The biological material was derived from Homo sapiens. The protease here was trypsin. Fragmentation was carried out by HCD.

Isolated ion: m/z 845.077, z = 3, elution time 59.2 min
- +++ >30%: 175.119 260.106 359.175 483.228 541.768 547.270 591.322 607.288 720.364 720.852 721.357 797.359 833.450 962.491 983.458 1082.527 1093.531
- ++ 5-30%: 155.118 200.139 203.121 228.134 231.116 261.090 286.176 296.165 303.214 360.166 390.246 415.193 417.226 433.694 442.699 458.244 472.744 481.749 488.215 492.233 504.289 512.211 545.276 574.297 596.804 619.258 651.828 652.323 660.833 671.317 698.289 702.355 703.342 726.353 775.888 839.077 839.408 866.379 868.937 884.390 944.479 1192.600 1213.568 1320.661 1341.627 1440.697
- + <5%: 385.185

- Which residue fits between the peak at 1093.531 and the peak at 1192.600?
  That is a gap of 99.069, so it matches valine (V) (residue mass 99.068).

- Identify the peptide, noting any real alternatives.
  (pyro)-QERDWVSVVMQVMELESNSKR
ID confidence: secure, 99%

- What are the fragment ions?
  541.768 -> b9++; 591.322 -> y5; 483.228 -> b8-H2O++; 720.364 -> y6; 721.357 -> b12++ isotope; 1093.531 -> y9; 983.458 -> b8; 260.106 -> int(MQ); 1082.527 -> b9; 720.852 -> b12++; 833.450 -> y7; 359.175 -> int(VMQ); 962.491 -> y8; 547.270 -> y9++; 797.359 -> b6; 607.288 -> b10++; 175.119 -> y1; 433.694 -> b7-H2O++; 839.408 -> precursor-NH3+++; 417.226 -> y7++; 504.289 -> y4; 596.804 -> y10++; 492.233 -> b8++; 866.379 -> b7-H2O; 726.353 -> y12++; 1192.600 -> y10; 231.116 -> int(VM); 390.246 -> y3; 1341.627 -> b11; 1213.568 -> b10; 512.211 -> b4; 884.390 -> b7; 261.090 -> int(ME); 203.121 -> int(VM-CO); 481.749 -> y8++; 839.077 -> precursor-H2O+++; 671.317 -> b11++; 652.323 -> y11-NH3++; 660.833 -> y11++; 698.289 -> b5; 303.214 -> y2; 472.744 -> y8-H2O++; 442.699 -> b7++; 1440.697 -> b12; 1320.661 -> y11; 775.888 -> y13++; 574.297 -> y5-NH3; 458.244 -> int(VVMQ); 703.342 -> y6-NH3; 296.165 -> y5++; 286.176 -> int(VSV); 944.479 -> y8-H2O; 200.139 -> int(QV-CO); 651.828 -> y11-H2O++; 228.134 -> int(QV); 702.355 -> y6-H2O; 488.215 -> int(DWVS); 868.937 -> y15++